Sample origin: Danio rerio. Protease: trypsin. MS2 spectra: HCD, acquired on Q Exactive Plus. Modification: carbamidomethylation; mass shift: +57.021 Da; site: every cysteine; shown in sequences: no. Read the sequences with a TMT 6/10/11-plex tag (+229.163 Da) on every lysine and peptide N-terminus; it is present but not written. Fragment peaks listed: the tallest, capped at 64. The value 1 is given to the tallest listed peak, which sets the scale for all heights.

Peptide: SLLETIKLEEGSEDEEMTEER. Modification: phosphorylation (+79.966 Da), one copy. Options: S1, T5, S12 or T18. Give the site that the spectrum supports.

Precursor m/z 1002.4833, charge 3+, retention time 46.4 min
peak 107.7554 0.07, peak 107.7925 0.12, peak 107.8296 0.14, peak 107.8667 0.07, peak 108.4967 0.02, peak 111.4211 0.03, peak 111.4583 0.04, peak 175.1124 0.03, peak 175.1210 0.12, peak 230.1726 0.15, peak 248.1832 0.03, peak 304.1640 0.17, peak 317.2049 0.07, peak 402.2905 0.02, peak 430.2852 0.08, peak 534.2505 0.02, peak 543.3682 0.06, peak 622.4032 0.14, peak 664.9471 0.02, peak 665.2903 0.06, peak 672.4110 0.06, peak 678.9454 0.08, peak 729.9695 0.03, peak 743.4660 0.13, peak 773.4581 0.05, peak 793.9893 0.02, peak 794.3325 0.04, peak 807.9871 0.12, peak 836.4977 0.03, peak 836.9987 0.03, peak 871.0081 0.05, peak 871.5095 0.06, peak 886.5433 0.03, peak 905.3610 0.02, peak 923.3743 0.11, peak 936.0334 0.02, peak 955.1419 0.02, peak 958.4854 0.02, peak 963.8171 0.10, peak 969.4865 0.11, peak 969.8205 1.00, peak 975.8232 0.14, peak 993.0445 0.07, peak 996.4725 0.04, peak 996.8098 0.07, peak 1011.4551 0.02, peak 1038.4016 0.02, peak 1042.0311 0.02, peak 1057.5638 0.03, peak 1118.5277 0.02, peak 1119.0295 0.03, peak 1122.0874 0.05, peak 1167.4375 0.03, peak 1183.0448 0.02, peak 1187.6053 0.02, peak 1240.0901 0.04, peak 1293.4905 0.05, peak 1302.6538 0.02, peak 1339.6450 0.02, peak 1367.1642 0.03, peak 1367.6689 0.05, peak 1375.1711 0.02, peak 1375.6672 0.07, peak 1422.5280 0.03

It sits on S12: SLLETIKLEEGS(ph)EDEEMTEER. S12, not T18, is consistent with y5+ at 665.2903, y6+ at 794.3325 and y7+ at 923.3743. On the basis of b7++ at 622.4032, b9++ at 743.4660 and b10++ at 807.9871, the site that fits is S12, not T5. On the basis of b7++ at 622.4032, b9++ at 743.4660 and b10++ at 807.9871, the site that fits is S12, not S1.

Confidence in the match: 0.99
Assignments: y1+ (175.1210), y2+ (304.1640), y4+ (534.2505), y5+ (665.2903), y6+ (794.3325), y7+ (923.3743), y8+ (1038.4016), y9+ (1167.4375), b1+ (317.2049), b2+ (430.2852), b3+ (543.3682), b4+ (672.4110), b5+ (773.4581), b6+ (886.5433), b7++ (622.4032), b8++ (678.9454), b9++ (743.4660), b10++ (807.9871), b11++ (836.4977), b14++ (1042.0311), y7-H2O+ (905.3610), y11-H3PO4+ (1293.4905), y12-H3PO4+ (1422.5280), y15-H3PO4++ (1011.4551), y17-H3PO4++ (1118.5277), y18-H3PO4++ (1183.0448), b12-H3PO4++ (871.0081), b14-H3PO4++ (993.0445), b15-H3PO4++ (1057.5638), b16-H3PO4++ (1122.0874), b17-H3PO4++ (1187.6053), b19-H3PO4++ (1302.6538), b20-H3PO4++ (1367.1642), a2+ (402.2905), p-H3PO4+++ (969.8205), p-H2O+++ (996.4725), p-NH3+++ (996.8098), b11++ isotope (836.9987), b12-H3PO4++ isotope (871.5095), y17-H3PO4++ isotope (1119.0295), b20-H3PO4++ isotope (1367.6689)